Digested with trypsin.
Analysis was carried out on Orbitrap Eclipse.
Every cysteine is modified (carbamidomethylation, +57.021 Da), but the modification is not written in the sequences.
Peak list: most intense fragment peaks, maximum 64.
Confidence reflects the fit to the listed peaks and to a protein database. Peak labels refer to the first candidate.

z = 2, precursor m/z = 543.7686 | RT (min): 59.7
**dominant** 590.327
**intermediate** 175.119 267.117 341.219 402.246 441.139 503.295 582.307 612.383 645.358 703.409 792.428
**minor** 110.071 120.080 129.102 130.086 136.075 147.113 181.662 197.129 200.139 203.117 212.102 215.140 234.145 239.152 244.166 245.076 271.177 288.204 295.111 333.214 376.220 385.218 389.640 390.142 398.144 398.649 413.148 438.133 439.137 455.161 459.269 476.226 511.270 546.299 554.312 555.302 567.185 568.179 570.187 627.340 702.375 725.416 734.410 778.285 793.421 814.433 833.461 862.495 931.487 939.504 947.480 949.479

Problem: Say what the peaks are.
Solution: 147.113 = y1, 376.220 = y4, 645.358 = y7, 792.428 = y8, 939.504 = y9, 295.111 = b2, 129.102 = y1-H2O, 130.086 = y1-NH3, 200.139 = y2-H2O, 627.340 = y7-H2O, 267.117 = a2, 120.080 = F immonium

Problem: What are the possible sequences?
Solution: {"M[Oxidation]FFTPATGAK": 0.99}
Further peaks fit a co-eluting peptide: M[Oxidation]LHLAPNTSSNIVSK/3 at m/z 543.29, with 234.145 = y2, 333.214 = y3, 511.270 = b4, 582.307 = b5, 734.410 = y7